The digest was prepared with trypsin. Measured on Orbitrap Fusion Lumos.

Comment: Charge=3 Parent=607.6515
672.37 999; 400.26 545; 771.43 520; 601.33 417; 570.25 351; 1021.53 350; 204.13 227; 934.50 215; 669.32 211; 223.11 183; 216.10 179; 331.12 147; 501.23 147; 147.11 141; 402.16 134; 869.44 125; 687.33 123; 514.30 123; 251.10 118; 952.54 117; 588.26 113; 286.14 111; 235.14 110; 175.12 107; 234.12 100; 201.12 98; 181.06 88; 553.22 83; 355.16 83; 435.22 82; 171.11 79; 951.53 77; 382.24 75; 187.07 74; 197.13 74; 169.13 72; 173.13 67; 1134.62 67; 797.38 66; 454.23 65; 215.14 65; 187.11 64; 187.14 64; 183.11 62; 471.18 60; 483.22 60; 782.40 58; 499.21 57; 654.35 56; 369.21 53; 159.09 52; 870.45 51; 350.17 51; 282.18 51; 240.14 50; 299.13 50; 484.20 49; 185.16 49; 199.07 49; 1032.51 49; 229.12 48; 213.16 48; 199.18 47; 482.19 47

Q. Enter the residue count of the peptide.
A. 18 residues long.

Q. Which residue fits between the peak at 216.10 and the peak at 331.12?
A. That is a gap of 115.02, so it matches aspartate (D) (residue mass 115.03).

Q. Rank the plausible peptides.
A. SQDAVSVISYVASNPVGK (confidence 99%)

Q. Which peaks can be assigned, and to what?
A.
y7+	672.37
y4+	400.26
y8+	771.43
y6+	601.33
b6-H2O+	570.25
y10+	1021.53
y2+	204.13
y9+	934.50
b7-H2O+	669.32
int. SY-CO	223.11
b2+	216.10
b3+	331.12
b5+	501.23
y1+	147.11
b4+	402.16
b9-H2O+	869.44
b7+	687.33
y5+	514.30
int. SY	251.10
b6+	588.26
int. DAV	286.14
int. IS	201.12
int. AV	171.11
y4-H2O+	382.24
int. DA	187.07
int. PV	197.13
int. PV-CO	169.13
int. IS-CO	173.13
y11+	1134.62
y2-NH3+	187.11
int. IS-H2O	183.11
b5-H2O+	483.22
b8-H2O+	782.40
y7-H2O+	654.35
int. SYV	350.17
int. SNP	299.13
b5-NH3+	484.20
int. VI-CO	185.16
b2-NH3+	199.07
int. VI	213.16

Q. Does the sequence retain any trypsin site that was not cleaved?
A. None.

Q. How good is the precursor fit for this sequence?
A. The error is +0.6 ppm, given a calculated m/z of 607.6511.

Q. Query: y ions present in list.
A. y1, y2, y4, y5, y6, y7, y8, y9, y10 and y11.

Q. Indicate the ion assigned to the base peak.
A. That's y7+ at m/z 672.37, in other words the last 7 residues (ASNPVGK), charge 1+.